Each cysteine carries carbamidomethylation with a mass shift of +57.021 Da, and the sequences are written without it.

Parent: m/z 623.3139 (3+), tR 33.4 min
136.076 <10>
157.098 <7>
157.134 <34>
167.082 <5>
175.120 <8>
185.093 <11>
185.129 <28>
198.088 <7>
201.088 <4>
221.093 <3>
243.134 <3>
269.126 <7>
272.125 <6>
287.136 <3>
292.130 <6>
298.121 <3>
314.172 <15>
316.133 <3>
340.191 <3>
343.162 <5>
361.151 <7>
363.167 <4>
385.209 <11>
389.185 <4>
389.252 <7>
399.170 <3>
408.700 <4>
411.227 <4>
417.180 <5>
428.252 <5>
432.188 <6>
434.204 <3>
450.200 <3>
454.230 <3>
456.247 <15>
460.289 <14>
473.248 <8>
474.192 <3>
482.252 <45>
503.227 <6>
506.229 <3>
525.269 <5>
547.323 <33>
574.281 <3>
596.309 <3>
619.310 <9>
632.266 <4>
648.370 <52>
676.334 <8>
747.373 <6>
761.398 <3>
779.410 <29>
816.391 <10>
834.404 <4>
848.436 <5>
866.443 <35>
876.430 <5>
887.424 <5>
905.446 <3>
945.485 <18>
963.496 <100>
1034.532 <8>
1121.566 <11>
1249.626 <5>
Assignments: 175.120 [y1]; 389.252 [y3]; 460.289 [y4]; 547.323 [y5]; 648.370 [y6]; 779.410 [y7]; 866.443 [y8]; 963.496 [y9]; 482.252 [y9++]; 1034.532 [y10]; 1121.566 [y11]; 1249.626 [y13]; 185.129 [b2]; 314.172 [b3]; 385.209 [b4]; 456.247 [b5]; 619.310 [b6]; 676.334 [b7]; 747.373 [b8]; 834.404 [b9]; 905.446 [b10]; 761.398 [y7-H2O]; 848.436 [y8-H2O]; 945.485 [y9-H2O]; 473.248 [y9-H2O++]; 816.391 [b9-H2O]; 887.424 [b10-H2O]; 157.134 [a2]; 428.252 [a5]; 157.098 [int PS-CO]; 167.082 [int PS-H2O]; 185.093 [int PS]; 201.088 [int Q[+0.9840]A]; 221.093 [int YG]; 243.134 [int LQ[+0.9840]]; 272.125 [int Q[+0.9840]AA]; 287.136 [int GASA]; 292.130 [int AYG]; 298.121 [int PSM-H2O]; 316.133 [int PSM]; 343.162 [int SAPS]; 363.167 [int AAYG]; 417.180 [int PSMT]; 136.076 [imm(Y)]
Candidates, best first:
* ALQ[+0.9840]AAYGASAPSMTSATLR, 0.99
PTMs: deamidation on Q3
Molecular formula: C79H130N22O28S
Calculated mass: 1866.9146 Da
Precursor mass error: +2.8 ppm
Backbone bonds with an ion: 16 of 18
Organism: Homo sapiens
Observed mass: 1866.920 Da
Stretches of unproven order: A1-L2, T17-L18

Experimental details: Sample species: Homo sapiens. Cleaved with trypsin. The fragments were produced by HCD.